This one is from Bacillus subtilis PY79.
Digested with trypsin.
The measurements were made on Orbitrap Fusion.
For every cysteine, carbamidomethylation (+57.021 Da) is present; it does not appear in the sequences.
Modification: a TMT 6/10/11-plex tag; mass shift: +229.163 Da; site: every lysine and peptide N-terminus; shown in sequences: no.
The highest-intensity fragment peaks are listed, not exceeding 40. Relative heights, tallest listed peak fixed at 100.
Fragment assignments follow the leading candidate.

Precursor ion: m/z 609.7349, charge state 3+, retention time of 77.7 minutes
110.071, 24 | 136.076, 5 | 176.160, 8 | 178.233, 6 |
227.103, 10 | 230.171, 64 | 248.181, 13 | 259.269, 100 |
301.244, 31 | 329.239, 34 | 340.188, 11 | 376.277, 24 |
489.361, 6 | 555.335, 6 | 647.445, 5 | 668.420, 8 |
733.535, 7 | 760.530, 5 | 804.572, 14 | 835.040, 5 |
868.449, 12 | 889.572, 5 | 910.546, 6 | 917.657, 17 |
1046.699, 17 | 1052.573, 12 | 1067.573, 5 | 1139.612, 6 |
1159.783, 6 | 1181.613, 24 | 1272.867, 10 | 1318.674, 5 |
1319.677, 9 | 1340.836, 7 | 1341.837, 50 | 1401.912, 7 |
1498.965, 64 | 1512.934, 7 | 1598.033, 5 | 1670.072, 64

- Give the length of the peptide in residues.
  10 residues.

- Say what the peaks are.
  376.277 y1 +K, 733.535 y2 +K, 804.572 y3 +A, 917.657 y4 +I, 1046.699 y5 +E, 1159.783 y6 +I, 1272.867 y7 +L, 1401.912 y8 +E, 1498.965 y9 +P, 329.239 b1 +V, 555.335 b3 +PE, 668.420 b4 +L, 910.546 b6 +IE, 301.244 a1, 340.188 int(PEL), 230.171 tag ion

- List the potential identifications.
  VPELIEIAKK
ID confidence: 99%
Alternative assignments: -